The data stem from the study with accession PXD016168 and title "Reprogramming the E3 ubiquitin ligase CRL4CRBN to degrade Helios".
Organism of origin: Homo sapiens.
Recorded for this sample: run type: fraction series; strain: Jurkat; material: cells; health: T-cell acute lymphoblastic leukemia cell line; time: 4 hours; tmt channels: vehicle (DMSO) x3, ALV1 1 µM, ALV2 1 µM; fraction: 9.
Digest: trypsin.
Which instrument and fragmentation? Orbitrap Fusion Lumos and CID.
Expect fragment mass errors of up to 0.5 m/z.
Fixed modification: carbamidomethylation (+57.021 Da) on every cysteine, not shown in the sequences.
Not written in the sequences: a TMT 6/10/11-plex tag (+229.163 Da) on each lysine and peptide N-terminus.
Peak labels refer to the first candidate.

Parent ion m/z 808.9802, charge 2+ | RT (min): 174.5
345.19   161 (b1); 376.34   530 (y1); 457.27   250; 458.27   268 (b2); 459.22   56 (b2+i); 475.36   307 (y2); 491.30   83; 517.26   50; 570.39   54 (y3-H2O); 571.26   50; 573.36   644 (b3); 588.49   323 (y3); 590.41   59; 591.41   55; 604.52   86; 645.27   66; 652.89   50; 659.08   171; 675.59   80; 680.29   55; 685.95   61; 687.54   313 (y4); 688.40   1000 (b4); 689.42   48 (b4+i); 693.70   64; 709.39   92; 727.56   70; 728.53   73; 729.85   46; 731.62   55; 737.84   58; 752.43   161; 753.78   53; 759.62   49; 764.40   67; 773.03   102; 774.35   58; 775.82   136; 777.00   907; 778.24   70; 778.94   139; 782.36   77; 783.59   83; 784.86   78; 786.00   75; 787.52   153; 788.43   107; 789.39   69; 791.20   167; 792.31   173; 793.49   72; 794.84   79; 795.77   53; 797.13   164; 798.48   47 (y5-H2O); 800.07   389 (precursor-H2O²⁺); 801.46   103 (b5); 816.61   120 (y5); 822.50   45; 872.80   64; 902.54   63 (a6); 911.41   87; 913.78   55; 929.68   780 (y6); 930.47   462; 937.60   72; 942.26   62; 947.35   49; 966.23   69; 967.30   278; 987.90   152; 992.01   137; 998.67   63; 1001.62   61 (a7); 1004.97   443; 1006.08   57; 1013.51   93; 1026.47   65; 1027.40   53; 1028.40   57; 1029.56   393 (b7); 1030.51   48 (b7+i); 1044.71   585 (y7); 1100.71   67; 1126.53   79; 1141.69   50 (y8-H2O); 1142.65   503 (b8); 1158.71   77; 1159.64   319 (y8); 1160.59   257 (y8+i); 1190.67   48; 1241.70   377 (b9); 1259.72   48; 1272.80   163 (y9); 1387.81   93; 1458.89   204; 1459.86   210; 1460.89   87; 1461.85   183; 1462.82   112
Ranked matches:
1) DLDDLEVLVK, 99%
Modified residues: only the fixed ones | Molecular formula: C67[13C]8H127N13[15N]2O23 | Matched intensity: 49% | Cleavages seen: 9 of 9 | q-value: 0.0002 | Protein: Pre-mRNA-processing factor 40 homolog B (PRPF40B, Q6NWY9) | Observed mass: 1615.946 Da